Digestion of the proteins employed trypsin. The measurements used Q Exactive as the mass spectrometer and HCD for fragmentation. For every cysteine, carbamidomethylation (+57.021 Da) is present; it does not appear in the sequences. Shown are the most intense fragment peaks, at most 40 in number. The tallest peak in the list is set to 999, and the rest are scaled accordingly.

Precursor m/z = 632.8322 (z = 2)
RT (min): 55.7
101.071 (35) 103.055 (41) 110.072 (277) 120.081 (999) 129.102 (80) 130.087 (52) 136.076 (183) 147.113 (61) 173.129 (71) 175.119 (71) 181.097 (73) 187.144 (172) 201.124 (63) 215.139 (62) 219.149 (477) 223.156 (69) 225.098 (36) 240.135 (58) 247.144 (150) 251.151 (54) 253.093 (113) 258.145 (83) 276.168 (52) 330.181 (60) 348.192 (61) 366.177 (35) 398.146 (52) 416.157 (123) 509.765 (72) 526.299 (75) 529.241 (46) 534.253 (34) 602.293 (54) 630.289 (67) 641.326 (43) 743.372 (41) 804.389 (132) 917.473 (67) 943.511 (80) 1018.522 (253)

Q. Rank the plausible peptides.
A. FVTLYDHIEK
P(correct): 99%

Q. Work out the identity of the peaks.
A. imm. H at 110.07, imm. F at 120.08, y1-18 at 129.10, y1-17 at 130.09, imm. Y at 136.08, y1 at 147.11, int VT-28 at 173.13, int TL-28 at 187.14, int VT at 201.12, int TL at 215.14, a2 at 219.15, int HI-28 at 223.16, int DH-28 at 225.10, b2 at 247.14, int HI at 251.15, int DH at 253.09, y2-18 at 258.15, b3-18 at 330.18, b3 at 348.19, int DHI at 366.18, int YDH at 416.16, y8^2 at 509.77, y4 at 526.30, int LYDH at 529.24, y5 at 641.33, y6 at 804.39, y7 at 917.47, y8 at 1018.52

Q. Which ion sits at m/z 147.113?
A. m/z: 147.113 | Ion: y1 | Description: the last residue (K), charge 1+

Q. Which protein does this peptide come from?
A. Profilin (Bm3825, A0A0I9N9U1), residues 96 to 105 (not unique: other genes encoding it, 2).